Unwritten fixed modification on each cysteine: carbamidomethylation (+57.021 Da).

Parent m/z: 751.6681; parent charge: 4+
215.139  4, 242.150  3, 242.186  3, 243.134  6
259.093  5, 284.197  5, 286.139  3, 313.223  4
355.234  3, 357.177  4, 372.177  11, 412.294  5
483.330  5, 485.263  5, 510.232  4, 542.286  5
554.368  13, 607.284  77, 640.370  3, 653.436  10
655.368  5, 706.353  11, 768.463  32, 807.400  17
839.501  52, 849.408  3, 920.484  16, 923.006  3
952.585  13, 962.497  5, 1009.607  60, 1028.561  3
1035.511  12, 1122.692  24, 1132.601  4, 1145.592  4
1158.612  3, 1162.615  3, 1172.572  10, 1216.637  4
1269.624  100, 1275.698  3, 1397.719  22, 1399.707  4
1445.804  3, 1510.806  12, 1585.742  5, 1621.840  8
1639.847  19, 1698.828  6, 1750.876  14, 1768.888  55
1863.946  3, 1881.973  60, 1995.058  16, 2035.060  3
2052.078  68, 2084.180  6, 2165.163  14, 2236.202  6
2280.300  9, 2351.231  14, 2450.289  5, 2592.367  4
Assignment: KAIVAAVDALGLLEEIKPHDLTVPYGDR
ID confidence: 99%
PTMs: none; Chemical formula: C136H223N35O41; Monoisotopic mass: 3002.6441 Da; Error: -0.3 ppm; Backbone bonds with an ion: 22 of 27; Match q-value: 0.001; Observed mass: 3002.643 Da; Order not shown by the fragments: K1-I3, Y25-R28
Assignments:
- 1269.624: y(11)
- 607.284: y(5)
- 2052.078: y(18)
- 1009.607: b(11)
- 1881.973: y(16)
- 1768.888: y(15)
- 839.501: b(9)
- 768.463: b(8)
- 1122.692: b(12)
- 1397.719: y(12)
- 1639.847: y(14)
- 807.400: y(7)
- 920.484: y(8)
- 1995.058: y(17)
- 2165.163: y(19)
- 1750.876: y(15)-18
- 2351.231: y(21)
- 554.368: b(6)
- 952.585: b(10)
- 1035.511: y(9)
- 1510.806: y(13)
- 372.177: int. LEE
- 706.353: y(6)
- 1172.572: y(10)
- 653.436: b(7)
- 2280.300: b(22)-18
- 1621.840: y(14)-18
- 2084.180: b(20)
- 2236.202: y(20)
- 243.134: int. LE
- 483.330: b(5)
- 412.294: b(4)
- 259.093: int. EE
- 284.197: int. AIV
- 2450.289: y(22)
- 485.263: int. LLEE
- 510.232: y(4)
- 1216.637: y(22)-18^2+
- 313.223: b(3)
- 357.177: int. AAVD
- 215.139: int. LT
- 2592.367: y(24)
- 242.150: int. VAA
- 242.186: int. IK
- 2035.060: y(18)-17
- 355.234: int. AIVA
- 286.139: int. AVD

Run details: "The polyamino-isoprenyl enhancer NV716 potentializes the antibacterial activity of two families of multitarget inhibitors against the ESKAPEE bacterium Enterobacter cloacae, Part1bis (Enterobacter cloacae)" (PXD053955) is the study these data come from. Species: Enterobacter cloacae. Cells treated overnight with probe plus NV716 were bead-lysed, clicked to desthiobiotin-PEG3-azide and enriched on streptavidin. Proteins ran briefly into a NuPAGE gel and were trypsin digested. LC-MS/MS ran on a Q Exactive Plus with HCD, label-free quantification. Sample details: strain: ATCC 23355; material: cell lysate; extract: streptavidin enrichment of click-labelled proteins. Cleavage enzyme: trypsin. Instrument of acquisition: Q Exactive Plus. Where isotope peaks gave a fragment's charge, it was converted to its singly charged m/z.